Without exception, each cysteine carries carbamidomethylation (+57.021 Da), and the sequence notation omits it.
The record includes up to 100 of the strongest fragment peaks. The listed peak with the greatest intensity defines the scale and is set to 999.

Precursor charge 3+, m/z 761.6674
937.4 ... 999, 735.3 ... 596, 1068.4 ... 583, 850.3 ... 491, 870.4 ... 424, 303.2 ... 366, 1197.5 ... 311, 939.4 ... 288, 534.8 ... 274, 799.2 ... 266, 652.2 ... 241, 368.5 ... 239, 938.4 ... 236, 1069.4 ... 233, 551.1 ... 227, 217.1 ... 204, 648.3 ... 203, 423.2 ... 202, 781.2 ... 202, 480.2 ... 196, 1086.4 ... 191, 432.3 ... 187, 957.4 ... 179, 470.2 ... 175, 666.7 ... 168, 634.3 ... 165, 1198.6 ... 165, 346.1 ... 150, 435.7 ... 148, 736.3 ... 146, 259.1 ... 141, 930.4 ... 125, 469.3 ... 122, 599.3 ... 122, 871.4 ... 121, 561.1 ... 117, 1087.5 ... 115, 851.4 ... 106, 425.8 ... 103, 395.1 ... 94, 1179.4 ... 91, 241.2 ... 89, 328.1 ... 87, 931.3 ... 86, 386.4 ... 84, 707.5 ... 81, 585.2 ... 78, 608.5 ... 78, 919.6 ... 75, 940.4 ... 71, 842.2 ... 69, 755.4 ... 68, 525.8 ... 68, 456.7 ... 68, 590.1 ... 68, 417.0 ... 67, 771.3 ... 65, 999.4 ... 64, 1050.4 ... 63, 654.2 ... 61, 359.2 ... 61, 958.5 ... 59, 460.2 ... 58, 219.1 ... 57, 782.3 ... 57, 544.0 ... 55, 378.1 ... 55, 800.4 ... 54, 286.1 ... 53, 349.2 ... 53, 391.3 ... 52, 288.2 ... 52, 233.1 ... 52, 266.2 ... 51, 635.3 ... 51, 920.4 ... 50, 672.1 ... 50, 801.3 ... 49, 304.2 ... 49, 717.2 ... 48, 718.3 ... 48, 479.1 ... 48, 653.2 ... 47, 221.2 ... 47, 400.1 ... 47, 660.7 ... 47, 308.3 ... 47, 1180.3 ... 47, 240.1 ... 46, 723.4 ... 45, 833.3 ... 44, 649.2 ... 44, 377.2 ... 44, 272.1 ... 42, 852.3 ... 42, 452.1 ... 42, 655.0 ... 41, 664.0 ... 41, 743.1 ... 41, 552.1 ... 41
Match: DGIHGATFASEEMSDSSEEKR [very strong, 99%]
PTMs: none; Precursor error: +2.0 ppm; Bond coverage: 17 of 20; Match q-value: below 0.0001; Order not shown by the fragments: D1-I3, K20-R21
Annotation: 303.2 -> y2 | 395.1 -> a4 | 423.2 -> b4 | 425.8 -> y7^2 | 432.3 -> y3 | 435.7 -> b9^2 | 469.3 -> y8^2 | 470.2 -> b10-H2O^2 | 479.1 -> b10^2 | 480.2 -> b5 | 534.8 -> y9^2 or b11-H2O^2 | 551.1 -> b6 | 552.1 -> b6 13C | 561.1 -> y4 | 599.3 -> y10^2 or b12-H2O^2 | 634.3 -> b7-H2O | 635.3 -> b7-H2O 13C | 648.3 -> y5 | 649.2 -> y5 13C | 652.2 -> b7 | 653.2 -> b7 13C | 666.7 -> y18^3 | 707.5 -> y12^2 | 735.3 -> y6 | 736.3 -> y6 13C | 781.2 -> b8-H2O | 782.3 -> b8-H2O 13C | 799.2 -> b8 | 800.4 -> b8 13C | 833.3 -> y7-NH3 | 850.3 -> y7 | 851.4 -> y7 13C | 870.4 -> b9 | 871.4 -> b9 13C | 937.4 -> y8 | 938.4 -> y8 13C | 939.4 -> b10-H2O | 940.4 -> b10-H2O 13C | 957.4 -> b10 | 958.5 -> b10 13C | 999.4 -> y18^2 | 1050.4 -> y9-H2O | 1068.4 -> y9 | 1069.4 -> y9 13C | 1086.4 -> b11 | 1087.5 -> b11 13C | 1197.5 -> y10 | 1198.6 -> y10 13C

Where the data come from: Sample source (organism): Bacillus subtilis subsp. subtilis NCIB 3610 = ATCC 6051 = DSM 10. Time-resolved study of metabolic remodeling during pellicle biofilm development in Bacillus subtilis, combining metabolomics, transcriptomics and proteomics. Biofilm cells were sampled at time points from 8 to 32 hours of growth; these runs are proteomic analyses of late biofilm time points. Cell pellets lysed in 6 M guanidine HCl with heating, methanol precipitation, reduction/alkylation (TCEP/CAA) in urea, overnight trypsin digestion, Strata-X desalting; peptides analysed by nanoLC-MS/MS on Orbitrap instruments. Recorded for this sample: strain: NCIB 3610; material: pellicle biofilm cells; time: 32 h. The sample was digested using trypsin. Fragmented by HCD. Fragment tolerance: 0.5 m/z.